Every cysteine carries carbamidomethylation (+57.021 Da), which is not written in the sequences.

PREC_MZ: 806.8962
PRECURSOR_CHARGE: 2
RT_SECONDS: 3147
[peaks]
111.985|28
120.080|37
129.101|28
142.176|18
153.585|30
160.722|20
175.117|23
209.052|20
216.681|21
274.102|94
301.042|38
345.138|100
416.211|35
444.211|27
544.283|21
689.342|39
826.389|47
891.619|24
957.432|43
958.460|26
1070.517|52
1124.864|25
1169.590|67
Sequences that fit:
1. SDAAVVLMHMQGTPR: 99%
Molecular formula: C67H113N21O21S2; Mass error: -5.1 ppm; Matched intensity: 61%; Cleavages seen: 8 of 14; Species: Nitrospira moscoviensis; Order taken from the database: S1-A3, M10-P14
Fragment ions:
* 345.138 = b_4
* 274.102 = b_3
* 1169.590 = y_10
* 1070.517 = y_9
* 826.389 = y_7
* 957.432 = y_8
* 689.342 = y_6
* 416.211 = a_5
* 444.211 = b_5
* 175.117 = y_1

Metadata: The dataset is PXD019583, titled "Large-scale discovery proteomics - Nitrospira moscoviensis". Sample origin: Nitrospira moscoviensis. Experimental condition: run type: fraction series; strain: M-1; genome: NZ_CP011801.1; material: cells; medium: NOB mineral salts medium with nitrite; setting: membrane bioreactor, steady state; extract: soluble protein fraction, high pH reversed-phase fractionated; fraction: high pH fraction 6. Proteolysis was carried out with trypsin. Analysis was carried out on Q Exactive.